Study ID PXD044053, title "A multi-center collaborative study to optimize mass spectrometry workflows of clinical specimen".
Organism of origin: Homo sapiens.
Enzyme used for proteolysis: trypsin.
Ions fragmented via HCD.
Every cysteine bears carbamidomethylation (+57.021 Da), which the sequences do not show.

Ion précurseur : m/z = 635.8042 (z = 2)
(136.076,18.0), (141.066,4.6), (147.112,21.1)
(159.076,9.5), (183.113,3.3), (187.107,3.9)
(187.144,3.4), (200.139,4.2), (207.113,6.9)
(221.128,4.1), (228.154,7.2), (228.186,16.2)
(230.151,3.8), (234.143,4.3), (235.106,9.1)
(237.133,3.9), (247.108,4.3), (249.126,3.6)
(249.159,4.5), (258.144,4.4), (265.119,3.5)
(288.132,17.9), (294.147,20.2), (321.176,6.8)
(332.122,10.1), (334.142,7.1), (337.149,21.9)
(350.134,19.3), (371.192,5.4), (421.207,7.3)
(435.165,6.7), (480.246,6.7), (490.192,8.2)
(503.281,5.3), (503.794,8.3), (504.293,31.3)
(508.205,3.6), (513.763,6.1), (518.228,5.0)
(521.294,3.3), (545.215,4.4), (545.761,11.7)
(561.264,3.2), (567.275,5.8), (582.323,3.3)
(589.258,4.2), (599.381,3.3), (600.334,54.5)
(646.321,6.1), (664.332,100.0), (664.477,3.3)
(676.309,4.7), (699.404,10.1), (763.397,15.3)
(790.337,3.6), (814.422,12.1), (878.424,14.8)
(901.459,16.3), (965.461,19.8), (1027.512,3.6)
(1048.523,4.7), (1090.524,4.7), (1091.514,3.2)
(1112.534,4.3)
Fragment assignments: 147.11 y1+; 294.15 y2+; 480.25 y4+; 567.28 y5+; 664.33 y6+; 763.40 y7+; 878.42 y8+; 965.46 y9+; 1112.53 y10+; 159.08 b2+; 508.21 b5+; 230.15 y2-CH4SO+; 503.28 y5-CH4SO+; 600.33 y6-CH4SO+; 646.32 y6-H2O+; 699.40 y7-CH4SO+; 901.46 y9-CH4SO+; 1048.52 y10-CH4SO+; 141.07 b2-H2O+; 288.13 b3-H2O+; 490.19 b5-H2O+; 589.26 b6-H2O+; 332.12 internal FSD-H2O; 334.14 internal SVM(+15.99); 350.13 internal FSD; 371.19 internal VPSS; 518.23 internal PSSVM(+15.99)
Interpretation: GTFSDVPSSVM(+15.99)K
Assignment confidence: 99%
Lower-ranked matches: nothing close
Mods: oxidation on M11
Formula: C54H87N13O20S
Precursor mass error: +2.2 ppm
Explained intensity: 61%
Bond coverage: 9 of 11
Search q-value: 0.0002
From protein: Tumor necrosis factor receptor superfamily member 21 (TNFRSF21, O75509)
Residues: 174-185
Organism: Homo sapiens
Stretches of unproven order: G1-T2, S9-V10